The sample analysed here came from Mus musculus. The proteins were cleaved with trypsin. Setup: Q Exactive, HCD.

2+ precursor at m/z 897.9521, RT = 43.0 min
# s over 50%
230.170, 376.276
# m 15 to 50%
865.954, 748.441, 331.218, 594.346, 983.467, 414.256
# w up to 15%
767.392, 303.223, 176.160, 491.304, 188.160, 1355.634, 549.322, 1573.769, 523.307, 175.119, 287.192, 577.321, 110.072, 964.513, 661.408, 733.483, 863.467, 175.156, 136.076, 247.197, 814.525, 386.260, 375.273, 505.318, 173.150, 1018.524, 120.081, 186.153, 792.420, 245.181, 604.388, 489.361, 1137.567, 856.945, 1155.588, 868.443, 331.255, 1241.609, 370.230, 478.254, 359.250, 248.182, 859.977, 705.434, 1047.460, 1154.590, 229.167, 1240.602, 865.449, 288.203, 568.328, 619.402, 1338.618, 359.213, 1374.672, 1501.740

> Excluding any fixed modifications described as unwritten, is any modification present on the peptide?
The answer is yes: a TMT 6/10/11-plex tag on the N-terminus, oxidation on M2, oxidation to kynurenine on W4 and a TMT 6/10/11-plex tag on K11.

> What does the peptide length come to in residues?
11 residues in total.

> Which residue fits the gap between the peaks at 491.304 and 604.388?
The spacing comes out at 113.084. That corresponds to leucine or isoleucine (L/I), residue mass 113.084.

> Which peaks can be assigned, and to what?
376.276 → y1 +K(tmt)
491.304 → y2 +D
604.388 → y3 +L
661.408 → y4 +G
748.441 → y5 +S
863.467 → y6 +D
964.513 → y7 +T
1154.590 → y8 +W(kyn)
331.218 → b1 +(tmt)-T
478.254 → b2 +M(ox)
1047.460 → b6
359.250 → y1-NH3
1137.567 → y8-NH3
414.256 → b2-CH4SO
577.321 → b3-CH4SO
767.392 → b4-CH4SO
868.443 → b5-CH4SO
983.467 → b6-CH4SO
1240.602 → b9-CH4SO
1355.634 → b10-CH4SO
303.223 → a1
865.954 → precursor-CH4SO 2+
136.076 → immonium Y
230.170 → whole tag

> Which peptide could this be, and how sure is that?
1. (tmt)-TM(ox)YW(kyn)TDSGLDK(tmt) - good, 90%

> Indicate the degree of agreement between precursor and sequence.
A theoretical m/z of 897.9529 puts the error at -0.8 ppm.

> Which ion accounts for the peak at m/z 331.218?
The peak at m/z 331.218 comes from b1, that is, the first residue (T), charge 1+.